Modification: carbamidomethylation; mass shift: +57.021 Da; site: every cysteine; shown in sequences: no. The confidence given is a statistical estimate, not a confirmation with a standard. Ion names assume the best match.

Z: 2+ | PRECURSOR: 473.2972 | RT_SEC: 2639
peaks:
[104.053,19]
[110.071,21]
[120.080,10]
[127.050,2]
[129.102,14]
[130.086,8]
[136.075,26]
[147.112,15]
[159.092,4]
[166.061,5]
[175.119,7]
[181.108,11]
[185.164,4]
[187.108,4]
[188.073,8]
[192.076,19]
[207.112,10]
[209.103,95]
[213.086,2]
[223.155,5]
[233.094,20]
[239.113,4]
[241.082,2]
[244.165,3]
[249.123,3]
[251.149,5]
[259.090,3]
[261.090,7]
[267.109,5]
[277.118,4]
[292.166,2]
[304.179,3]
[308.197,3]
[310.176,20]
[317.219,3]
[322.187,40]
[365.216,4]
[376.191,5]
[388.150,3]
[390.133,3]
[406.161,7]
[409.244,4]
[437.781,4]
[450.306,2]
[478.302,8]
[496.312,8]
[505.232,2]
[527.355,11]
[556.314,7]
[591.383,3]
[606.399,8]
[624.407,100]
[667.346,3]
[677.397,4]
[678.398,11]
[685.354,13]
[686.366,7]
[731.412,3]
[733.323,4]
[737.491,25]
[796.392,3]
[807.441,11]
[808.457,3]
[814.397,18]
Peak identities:
147.112  y1 +K
317.219  y3 +GL
527.355  y5 +PL
624.407  y6 +P
737.491  y7 +I
437.781  y8^2+ +H
209.103  b2 +AH
322.187  b3 +I
129.102  y1-18
130.086  y1-17
304.179  b3-18
181.108  a2
223.155  internal-HI-28
251.149  internal-HI
308.197  internal-IPP
365.216  internal-PPLG
478.302  internal-PPLGL
110.071  immonium H
What it could be:
* AHIPPLGLK, 0.99
Chemical formula: C45H76N12O10; Theoretical neutral mass: 944.5807 Da; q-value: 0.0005; Protein: Alpha-mannosidase 2 (MAN2A1, Q16706); Residues: 708-716; Precursor neutral mass: 944.580 Da

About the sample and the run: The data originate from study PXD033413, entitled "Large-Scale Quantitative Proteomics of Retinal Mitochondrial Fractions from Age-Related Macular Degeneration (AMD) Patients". Species of origin: Homo sapiens. Conditions of this sample: material: retinal pigment epithelium, organelle-enriched fraction; clinical group: no AMD (Minnesota Grading System stage 1). enzyme=trypsin. MS/MS acquired on Orbitrap Fusion Lumos.